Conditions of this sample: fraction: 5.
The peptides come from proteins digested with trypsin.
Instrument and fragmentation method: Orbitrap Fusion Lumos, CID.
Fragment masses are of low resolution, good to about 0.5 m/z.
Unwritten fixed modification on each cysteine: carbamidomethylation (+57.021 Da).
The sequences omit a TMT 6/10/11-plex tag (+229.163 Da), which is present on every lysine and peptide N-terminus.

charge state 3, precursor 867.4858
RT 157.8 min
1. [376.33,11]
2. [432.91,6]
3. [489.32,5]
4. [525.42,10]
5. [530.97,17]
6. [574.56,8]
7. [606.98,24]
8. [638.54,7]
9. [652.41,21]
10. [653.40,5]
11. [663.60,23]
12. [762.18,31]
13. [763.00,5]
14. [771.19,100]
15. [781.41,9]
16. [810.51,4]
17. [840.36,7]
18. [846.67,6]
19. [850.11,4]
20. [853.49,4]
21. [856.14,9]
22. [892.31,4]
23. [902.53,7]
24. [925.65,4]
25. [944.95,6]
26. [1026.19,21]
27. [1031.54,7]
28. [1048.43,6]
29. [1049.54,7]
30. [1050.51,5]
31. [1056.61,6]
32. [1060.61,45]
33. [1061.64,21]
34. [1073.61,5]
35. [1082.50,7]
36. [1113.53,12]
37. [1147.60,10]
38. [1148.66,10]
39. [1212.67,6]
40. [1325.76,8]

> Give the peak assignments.
| m/z | ion |
|---|---|
| 376.33 | y_1 |
| 489.32 | y_2 |
| 652.41 | y_3 |
| 432.91 | y_5^2+ |
| 1060.61 | y_7 |
| 530.97 | y_7^2+ |
| 1147.60 | y_8 |
| 574.56 | y_8^2+ |
| 638.54 | y_9^2+ |
| 850.11 | y_12^2+ |
| 902.53 | b_6 |
| 1049.54 | b_7 |
| 525.42 | b_7^2+ |
| 1212.67 | b_8 |
| 606.98 | b_8^2+ |
| 1325.76 | b_9 |
| 663.60 | b_9^2+ |
| 771.19 | b_11^2+ |
| 1056.61 | b_16^2+ |
| 1113.53 | b_17^2+ |
| 1031.54 | b_7-H2O |
| 762.18 | b_11-H2O^2+ |
| 810.51 | b_12-H2O^2+ |
| 653.40 | y_3 13C |
| 1050.51 | b_7 13C |
| 1061.64 | y_7 13C |

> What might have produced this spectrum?
TFPVDIFYLQSPVPDYIK
ID confidence: 0.99